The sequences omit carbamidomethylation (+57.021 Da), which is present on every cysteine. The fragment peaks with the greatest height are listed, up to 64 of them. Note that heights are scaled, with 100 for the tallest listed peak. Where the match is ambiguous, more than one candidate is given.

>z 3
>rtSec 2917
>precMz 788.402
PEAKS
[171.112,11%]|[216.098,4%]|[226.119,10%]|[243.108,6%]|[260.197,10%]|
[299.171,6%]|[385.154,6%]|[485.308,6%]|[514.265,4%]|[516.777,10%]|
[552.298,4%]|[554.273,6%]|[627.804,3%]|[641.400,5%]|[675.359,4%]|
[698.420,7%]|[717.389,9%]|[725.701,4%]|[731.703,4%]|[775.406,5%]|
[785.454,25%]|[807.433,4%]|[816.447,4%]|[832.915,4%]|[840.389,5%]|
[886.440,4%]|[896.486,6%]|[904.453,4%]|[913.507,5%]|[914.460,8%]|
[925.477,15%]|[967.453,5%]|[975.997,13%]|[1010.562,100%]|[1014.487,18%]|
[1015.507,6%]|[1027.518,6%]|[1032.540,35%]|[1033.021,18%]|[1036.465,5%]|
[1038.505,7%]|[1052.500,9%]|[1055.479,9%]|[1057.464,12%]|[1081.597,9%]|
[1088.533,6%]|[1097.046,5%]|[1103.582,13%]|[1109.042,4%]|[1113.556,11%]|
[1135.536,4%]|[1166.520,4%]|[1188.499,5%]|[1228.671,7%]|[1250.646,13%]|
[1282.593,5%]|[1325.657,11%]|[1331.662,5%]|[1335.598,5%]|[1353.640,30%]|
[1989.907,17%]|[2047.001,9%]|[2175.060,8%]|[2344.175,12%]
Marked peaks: nothing assigned
Shortlist: not identified

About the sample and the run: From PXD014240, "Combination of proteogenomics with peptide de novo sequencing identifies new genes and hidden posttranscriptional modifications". Organism of origin: Sordaria macrospora. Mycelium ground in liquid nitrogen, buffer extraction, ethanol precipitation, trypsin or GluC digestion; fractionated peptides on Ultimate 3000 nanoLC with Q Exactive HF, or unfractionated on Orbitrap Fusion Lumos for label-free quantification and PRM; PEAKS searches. Recorded for this sample: strain: R19027 (wild type); genotype: wild type; genome: PRJNA391581; material: mycelium; time: 7 days; medium: BMM liquid medium; method: trypsin digestion, pH 8. Protease: trypsin.